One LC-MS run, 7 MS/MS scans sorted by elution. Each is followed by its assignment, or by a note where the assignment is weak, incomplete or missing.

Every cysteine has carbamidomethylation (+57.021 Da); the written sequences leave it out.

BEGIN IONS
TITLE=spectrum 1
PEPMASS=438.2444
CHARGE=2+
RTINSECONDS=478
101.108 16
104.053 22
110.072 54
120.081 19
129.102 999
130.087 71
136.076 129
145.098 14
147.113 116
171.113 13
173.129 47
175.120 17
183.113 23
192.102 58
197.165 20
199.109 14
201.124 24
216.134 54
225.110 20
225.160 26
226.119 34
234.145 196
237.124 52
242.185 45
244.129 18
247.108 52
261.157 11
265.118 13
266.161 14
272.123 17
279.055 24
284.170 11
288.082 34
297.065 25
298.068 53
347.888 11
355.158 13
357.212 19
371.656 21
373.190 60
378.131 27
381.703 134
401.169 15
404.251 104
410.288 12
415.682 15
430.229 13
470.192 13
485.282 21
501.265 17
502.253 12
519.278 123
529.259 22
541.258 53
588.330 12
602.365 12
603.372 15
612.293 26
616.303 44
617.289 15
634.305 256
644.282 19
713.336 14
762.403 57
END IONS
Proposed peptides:
1. LKDDGSLK (0.50)
2. LDKDGSLK (0.15)
3. KIDDEKK (0.10)
What each peak is for the first candidate:
ion	m/z
y(1)-H2O	129.102
y(6)	634.305
y(7)(2+)	381.703
y(5)	519.278
y(1)	147.113
y(4)	404.251
y(1)-NH3	130.087
y(7)-NH3(2+)	373.190
y(7)	762.403
b(2)	242.185
b(6)	616.303
int(DDG)	288.082
b(2)-NH3	225.160
b(5)	529.259
b(3)	357.212
y(5)-H2O	501.265
imm K	101.108
y(6)-NH3	617.289
y(5)-NH3	502.253

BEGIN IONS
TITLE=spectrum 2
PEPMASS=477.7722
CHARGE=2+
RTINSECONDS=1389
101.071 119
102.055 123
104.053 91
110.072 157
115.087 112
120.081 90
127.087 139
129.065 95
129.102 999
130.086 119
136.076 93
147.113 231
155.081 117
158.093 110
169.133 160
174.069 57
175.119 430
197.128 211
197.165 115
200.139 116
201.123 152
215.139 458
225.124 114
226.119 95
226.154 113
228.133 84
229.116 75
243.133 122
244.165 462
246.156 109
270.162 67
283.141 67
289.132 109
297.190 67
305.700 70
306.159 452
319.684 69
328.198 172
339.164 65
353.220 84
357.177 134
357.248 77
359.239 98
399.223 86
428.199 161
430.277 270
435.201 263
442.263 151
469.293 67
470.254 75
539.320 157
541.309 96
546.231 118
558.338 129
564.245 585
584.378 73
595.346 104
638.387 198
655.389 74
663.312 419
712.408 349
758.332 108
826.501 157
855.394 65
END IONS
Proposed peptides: unassigned

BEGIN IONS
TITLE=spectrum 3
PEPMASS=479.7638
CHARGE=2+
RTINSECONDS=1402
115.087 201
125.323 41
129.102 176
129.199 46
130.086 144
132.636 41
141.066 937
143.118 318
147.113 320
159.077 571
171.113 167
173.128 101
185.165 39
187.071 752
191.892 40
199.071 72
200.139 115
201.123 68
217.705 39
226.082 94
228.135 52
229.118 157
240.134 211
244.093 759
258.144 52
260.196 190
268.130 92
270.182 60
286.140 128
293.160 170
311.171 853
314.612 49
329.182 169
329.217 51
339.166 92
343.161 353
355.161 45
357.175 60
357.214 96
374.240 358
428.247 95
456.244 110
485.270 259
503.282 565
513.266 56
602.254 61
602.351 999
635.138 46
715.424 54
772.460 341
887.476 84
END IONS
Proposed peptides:
1. ADGLVENLK (0.99)
What each peak is:
ion	m/z
y(5)	602.351
b(3)	244.093
b(2)	187.071
a(2)	159.077
y(4)	503.282
y(3)	374.240
int(VEN)	343.161
y(7)	772.460
y(1)	147.113
int(GL-CO)	143.118
y(4)-H2O	485.270
y(2)	260.196
y(1)-H2O	129.102
a(4)	329.182
int(GL)	171.113
int(VE)	229.118
y(1)-NH3	130.086
int(DGL)	286.140
int(NL-CO)	200.139
b(5)	456.244
y(3)-NH3	357.214
a(5)	428.247
b(3)-H2O	226.082
b(4)-H2O	339.166
y(8)	887.476
int(VE-CO)	201.123
int(GLV)	270.182
b(4)	357.175
int(NL)	228.135

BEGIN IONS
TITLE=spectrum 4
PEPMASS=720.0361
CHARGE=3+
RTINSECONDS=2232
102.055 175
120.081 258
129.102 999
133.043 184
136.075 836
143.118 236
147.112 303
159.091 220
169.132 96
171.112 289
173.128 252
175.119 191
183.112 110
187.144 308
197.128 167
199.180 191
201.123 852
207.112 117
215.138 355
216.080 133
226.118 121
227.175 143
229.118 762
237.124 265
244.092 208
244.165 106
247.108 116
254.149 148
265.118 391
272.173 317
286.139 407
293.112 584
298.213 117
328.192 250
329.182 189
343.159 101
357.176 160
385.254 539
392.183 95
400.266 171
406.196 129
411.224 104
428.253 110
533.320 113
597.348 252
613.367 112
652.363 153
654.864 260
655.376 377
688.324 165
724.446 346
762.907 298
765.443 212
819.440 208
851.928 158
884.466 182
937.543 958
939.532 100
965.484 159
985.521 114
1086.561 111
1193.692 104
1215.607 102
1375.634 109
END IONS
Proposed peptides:
1. LGDAVTLICETTCPQVKPR (0.99)
What each peak is:
ion	m/z
b(3)	286.139
y(6)	724.446
y(2)	272.173
b(2)	171.112
a(2)	143.118
b(8)-H2O	765.443
int(GDA)	244.092
y(1)	175.119
a(4)	329.182
imm C(cam)	133.043
y(7)	884.466
imm E	102.055
y(3)	400.266
y(11)(2+)	688.324
b(4)	357.176
y(14)(2+)	851.928
b(7)-H2O	652.363
y(8)	985.521
y(9)	1086.561
y(11)	1375.634
y(10)	1215.607
int(GDAV)	343.159
Probably co-isolated: VEYELSEDGAKPQVLDLPR (3+), giving b(2) 229.118, y(3) 385.254, b(3) 392.183, y(5) 613.367, y(8) 937.543, y(11) 1193.692

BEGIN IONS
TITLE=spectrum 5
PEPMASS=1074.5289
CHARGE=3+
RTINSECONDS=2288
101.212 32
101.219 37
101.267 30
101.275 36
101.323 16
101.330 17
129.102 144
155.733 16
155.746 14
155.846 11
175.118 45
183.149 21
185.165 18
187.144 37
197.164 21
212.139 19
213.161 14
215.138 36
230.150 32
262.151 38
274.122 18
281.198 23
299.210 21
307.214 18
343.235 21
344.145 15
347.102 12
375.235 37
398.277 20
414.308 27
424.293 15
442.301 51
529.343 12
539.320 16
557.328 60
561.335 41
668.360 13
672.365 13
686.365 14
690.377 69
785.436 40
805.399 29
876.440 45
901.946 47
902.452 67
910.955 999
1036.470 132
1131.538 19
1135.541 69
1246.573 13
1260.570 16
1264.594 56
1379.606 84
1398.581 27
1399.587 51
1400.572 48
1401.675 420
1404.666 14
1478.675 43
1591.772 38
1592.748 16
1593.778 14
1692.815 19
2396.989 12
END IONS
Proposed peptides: none found

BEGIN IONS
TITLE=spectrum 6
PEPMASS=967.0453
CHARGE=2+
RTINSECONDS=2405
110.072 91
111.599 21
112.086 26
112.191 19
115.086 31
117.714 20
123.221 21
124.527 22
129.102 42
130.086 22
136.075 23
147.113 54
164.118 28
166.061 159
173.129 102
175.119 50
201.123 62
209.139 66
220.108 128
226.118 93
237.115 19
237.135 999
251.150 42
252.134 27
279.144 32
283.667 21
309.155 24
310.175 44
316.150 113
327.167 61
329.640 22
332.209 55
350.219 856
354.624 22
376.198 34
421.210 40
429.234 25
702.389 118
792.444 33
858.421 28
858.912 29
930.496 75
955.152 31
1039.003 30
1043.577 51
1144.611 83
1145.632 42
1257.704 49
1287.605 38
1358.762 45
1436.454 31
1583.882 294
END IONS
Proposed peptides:
1. VHLPQTITILDNQATLR (0.99)
What each peak is:
ion	m/z
b(2)	237.135
b(3)	350.219
y(14)	1583.882
y(6)	702.389
int(PQ)	226.118
imm H	110.072
y(10)	1144.611
y(8)	930.496
a(2)	209.139
int(PQT)	327.167
b(3)-H2O	332.209
y(9)	1043.577
y(1)	175.119
y(11)	1257.704
y(12)	1358.762
int(HL)	251.150
y(14)(2+)	792.444
imm R-NH3	112.086
int(PQT-H2O)	309.155

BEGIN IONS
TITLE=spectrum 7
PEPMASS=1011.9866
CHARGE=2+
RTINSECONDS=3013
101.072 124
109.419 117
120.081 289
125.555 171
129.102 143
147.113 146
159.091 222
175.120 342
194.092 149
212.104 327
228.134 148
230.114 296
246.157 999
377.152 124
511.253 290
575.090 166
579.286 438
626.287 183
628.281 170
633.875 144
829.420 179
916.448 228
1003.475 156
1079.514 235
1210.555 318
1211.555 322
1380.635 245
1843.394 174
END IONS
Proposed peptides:
1. QTINADAVMYSHIAFDAR (0.90)
What each peak is:
ion	m/z
y(2)	246.157
y(5)	579.286
y(1)	175.120
b(2)-H2O	212.104
y(10) isotope	1211.555
y(10)	1210.555
b(2)	230.114
b(5)-NH3	511.253
imm F	120.081
y(9)	1079.514
y(8)	916.448
b(6)-NH3	626.287
y(7)	829.420
precursor-NH3(2+)	1003.475
int(IN)	228.134
a(1)	101.072

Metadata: Sample from Salmo salar. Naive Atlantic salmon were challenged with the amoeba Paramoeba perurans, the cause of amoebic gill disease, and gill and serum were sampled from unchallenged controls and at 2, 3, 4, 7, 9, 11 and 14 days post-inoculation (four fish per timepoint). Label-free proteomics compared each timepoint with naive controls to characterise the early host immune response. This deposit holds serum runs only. The sample: material: blood serum. Digestion was done with trypsin. Which instrument and fragmentation? Q Exactive and HCD.